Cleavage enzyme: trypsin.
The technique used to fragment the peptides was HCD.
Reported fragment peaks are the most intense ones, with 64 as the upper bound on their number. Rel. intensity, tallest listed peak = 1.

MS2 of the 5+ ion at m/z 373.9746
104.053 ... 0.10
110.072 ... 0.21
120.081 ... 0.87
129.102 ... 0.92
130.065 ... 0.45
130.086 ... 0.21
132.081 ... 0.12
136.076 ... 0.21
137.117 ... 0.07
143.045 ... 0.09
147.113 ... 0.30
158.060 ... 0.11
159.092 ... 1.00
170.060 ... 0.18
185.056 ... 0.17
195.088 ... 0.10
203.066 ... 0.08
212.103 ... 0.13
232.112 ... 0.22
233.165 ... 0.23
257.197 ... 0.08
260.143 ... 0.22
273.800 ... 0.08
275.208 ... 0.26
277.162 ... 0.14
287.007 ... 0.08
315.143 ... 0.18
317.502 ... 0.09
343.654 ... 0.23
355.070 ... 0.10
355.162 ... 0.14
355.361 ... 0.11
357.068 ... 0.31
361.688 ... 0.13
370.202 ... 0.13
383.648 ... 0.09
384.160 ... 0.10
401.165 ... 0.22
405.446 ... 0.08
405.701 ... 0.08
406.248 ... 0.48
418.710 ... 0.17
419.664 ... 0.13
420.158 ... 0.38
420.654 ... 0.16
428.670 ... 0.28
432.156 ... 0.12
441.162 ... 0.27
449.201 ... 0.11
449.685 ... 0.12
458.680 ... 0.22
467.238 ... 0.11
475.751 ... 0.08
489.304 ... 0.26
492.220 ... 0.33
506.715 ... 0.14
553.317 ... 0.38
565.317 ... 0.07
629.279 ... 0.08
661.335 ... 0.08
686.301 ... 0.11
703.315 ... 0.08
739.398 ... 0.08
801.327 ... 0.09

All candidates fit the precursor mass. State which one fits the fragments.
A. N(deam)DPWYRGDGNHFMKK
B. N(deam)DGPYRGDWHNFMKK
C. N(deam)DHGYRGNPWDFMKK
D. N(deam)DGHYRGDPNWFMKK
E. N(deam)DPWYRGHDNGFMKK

D fits best. Counting the matched b and y ions gives 5 for A, 5 for B, 8 for C, 12 for D and 5 for E.

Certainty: confident, 98%
Matched peaks: 147.113 -> y1 | 275.208 -> y2 | 406.248 -> y3 | 553.317 -> y4 | 277.162 -> y4^2+ | 739.398 -> y5 | 370.202 -> y5^2+ | 475.751 -> y7^2+ | 317.502 -> y7^3+ | 801.327 -> b7 | 401.165 -> b7^2+ | 458.680 -> b8^2+ | 129.102 -> y1-H2O | 130.086 -> y1-NH3 | 257.197 -> y2-H2O | 361.688 -> y5-NH3^2+ | 418.710 -> y6-NH3^2+ | 467.238 -> y7-NH3^2+ | 203.066 -> a2 | 195.088 -> int GH | 212.103 -> int PN | 260.143 -> int MK | 492.220 -> int YRGD | 104.053 -> immonium M | 110.072 -> immonium H | 120.081 -> immonium F | 136.076 -> immonium Y | 159.092 -> immonium W